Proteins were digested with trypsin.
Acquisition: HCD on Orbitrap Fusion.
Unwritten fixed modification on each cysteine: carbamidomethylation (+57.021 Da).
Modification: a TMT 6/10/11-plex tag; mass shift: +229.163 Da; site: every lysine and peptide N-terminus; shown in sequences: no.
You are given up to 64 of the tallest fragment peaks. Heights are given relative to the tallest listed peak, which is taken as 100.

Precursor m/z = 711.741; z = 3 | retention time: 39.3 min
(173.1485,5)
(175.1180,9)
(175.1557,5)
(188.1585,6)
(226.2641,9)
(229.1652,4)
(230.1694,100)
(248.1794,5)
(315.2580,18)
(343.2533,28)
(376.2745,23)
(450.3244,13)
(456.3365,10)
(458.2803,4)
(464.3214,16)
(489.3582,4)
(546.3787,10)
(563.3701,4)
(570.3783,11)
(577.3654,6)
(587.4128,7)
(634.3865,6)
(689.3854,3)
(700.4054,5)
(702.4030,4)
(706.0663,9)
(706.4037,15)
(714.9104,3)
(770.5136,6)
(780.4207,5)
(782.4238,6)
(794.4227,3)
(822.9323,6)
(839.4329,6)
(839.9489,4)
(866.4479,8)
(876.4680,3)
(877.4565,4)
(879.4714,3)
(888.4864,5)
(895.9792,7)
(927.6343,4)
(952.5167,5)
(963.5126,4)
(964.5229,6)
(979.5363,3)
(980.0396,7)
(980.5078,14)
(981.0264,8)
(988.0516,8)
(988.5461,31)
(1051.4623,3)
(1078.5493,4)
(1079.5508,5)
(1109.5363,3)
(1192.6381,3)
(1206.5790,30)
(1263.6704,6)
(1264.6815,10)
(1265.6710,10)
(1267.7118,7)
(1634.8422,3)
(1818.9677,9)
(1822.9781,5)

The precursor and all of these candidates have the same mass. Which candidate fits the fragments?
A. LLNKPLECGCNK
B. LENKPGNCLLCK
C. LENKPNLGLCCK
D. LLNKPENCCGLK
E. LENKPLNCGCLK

The answer is LLNKPENCCGLK, option D.

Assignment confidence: secure, 99%
Fragment ions:
376.2745,y(1)
489.3582,y(2)
546.3787,y(3)
706.4037,y(4)
866.4479,y(5)
1109.5363,y(7)
1206.5790,y(8)
782.4238,y(9)++
839.4329,y(10)++
895.9792,y(11)++
343.2533,b(1)
456.3365,b(2)
570.3783,b(3)
927.6343,b(4)
464.3214,b(4)++
577.3654,b(6)++
634.3865,b(7)++
794.4227,b(9)++
822.9323,b(10)++
879.4714,b(11)++
689.3854,y(4)-NH3
315.2580,a(1)
706.0663,precursor-NH3+++
230.1694,cleaved tag